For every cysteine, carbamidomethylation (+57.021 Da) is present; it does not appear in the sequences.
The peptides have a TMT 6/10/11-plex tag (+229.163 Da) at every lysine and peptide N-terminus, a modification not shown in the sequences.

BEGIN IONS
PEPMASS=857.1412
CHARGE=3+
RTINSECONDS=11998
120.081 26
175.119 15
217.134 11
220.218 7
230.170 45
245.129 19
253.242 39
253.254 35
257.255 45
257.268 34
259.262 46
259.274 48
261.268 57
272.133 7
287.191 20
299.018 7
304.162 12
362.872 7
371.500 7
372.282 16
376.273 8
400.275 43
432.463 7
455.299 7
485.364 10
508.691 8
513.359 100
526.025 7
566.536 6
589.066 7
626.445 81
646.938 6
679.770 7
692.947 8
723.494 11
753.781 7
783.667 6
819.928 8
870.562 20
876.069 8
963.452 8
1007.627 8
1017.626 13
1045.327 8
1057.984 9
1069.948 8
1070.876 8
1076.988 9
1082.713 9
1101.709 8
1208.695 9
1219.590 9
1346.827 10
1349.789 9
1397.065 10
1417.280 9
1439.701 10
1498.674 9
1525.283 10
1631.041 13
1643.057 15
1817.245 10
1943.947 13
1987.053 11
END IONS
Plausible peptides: {"GLLIPFFLMCNFKPEER": "99%"}
Theoretical neutral mass: 2568.4002 Da | Share of listed intensity explained: 40% | Cleavages seen: 10 of 16 | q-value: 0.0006 | Protein: Solute carrier family 29 (Equilibrative nucleoside transporter), member 1/2/3 (MGAL_10B091699, A0A8B6GU09) | Location: 385-401 | Protein's organism: Mytilus galloprovincialis | Residues whose order the peaks leave open: M9-E15
Identified fragments: 120.081 imm F; 175.119 y1; 230.170 cleaved tag; 287.191 b1; 304.162 y2; 372.282 a2; 400.275 b2; 485.364 a3; 513.359 b3; 626.445 b4; 723.494 b5; 870.562 b6; 1017.626 b7; 1439.701 y9; 1943.947 y13

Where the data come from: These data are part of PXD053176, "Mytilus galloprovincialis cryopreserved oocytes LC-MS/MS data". The origin of the sample is Mytilus galloprovincialis. Conditions of this sample: material: oocytes; multiplexed conditions: seawater control, DMSO 1.5 M, ethylene glycol 1.5 M, each cryoprotectant with flash freezing or monitored slow freezing; fraction: 8. Digestion was done with trypsin. The mass spectrometer used for acquisition was LTQ Orbitrap Elite.